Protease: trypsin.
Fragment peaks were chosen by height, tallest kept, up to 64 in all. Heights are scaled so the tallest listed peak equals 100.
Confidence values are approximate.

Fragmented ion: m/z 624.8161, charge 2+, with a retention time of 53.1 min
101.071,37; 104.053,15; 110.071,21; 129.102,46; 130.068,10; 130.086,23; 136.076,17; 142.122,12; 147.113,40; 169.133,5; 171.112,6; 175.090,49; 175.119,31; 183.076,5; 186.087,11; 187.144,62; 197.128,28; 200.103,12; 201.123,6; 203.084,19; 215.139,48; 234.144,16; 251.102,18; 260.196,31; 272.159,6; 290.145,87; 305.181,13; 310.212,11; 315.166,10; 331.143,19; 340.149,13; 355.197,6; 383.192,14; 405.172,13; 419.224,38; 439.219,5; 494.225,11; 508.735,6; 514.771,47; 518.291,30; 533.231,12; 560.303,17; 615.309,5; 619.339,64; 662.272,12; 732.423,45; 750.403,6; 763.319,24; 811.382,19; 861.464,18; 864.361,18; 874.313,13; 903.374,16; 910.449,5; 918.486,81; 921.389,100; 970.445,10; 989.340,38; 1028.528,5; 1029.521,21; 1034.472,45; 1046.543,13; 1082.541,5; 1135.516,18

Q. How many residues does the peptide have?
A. Length: 12 residues.

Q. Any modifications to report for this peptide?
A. The answer is no.

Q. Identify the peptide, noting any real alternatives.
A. MAQGEISINASK
Confidence: 0.99
Alternative assignments: -

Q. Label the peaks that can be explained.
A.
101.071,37 imm(Q); 104.053,15 imm(M); 110.071,21 unassigned; 129.102,46 y1-H2O; 130.068,10 unassigned; 130.086,23 y1-NH3; 136.076,17 unassigned; 142.122,12 unassigned; 147.113,40 y1; 169.133,5 unassigned; 171.112,6 unassigned; 175.090,49 a2; 175.119,31 unassigned; 183.076,5 unassigned; 186.087,11 unassigned; 187.144,62 unassigned; 197.128,28 unassigned; 200.103,12 unassigned; 201.123,6 unassigned; 203.084,19 b2; 215.139,48 unassigned; 234.144,16 y2; 251.102,18 unassigned; 260.196,31 unassigned; 272.159,6 unassigned; 290.145,87 unassigned; 305.181,13 y3; 310.212,11 unassigned; 315.166,10 internal SIN; 331.143,19 b3; 340.149,13 unassigned; 355.197,6 unassigned; 383.192,14 unassigned; 405.172,13 unassigned; 419.224,38 y4; 439.219,5 unassigned; 494.225,11 unassigned; 508.735,6 unassigned; 514.771,47 y10-H2O(2+); 518.291,30 unassigned; 533.231,12 unassigned; 560.303,17 unassigned; 615.309,5 unassigned; 619.339,64 y6; 662.272,12 unassigned; 732.423,45 y7; 750.403,6 unassigned; 763.319,24 unassigned; 811.382,19 unassigned; 861.464,18 y8; 864.361,18 unassigned; 874.313,13 unassigned; 903.374,16 unassigned; 910.449,5 unassigned; 918.486,81 y9; 921.389,100 unassigned; 970.445,10 unassigned; 989.340,38 unassigned; 1028.528,5 y10-H2O; 1029.521,21 y10-NH3; 1034.472,45 unassigned; 1046.543,13 y10; 1082.541,5 unassigned; 1135.516,18 unassigned

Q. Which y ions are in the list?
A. y1, y2, y3, y4, y6, y7, y8, y9 and y10.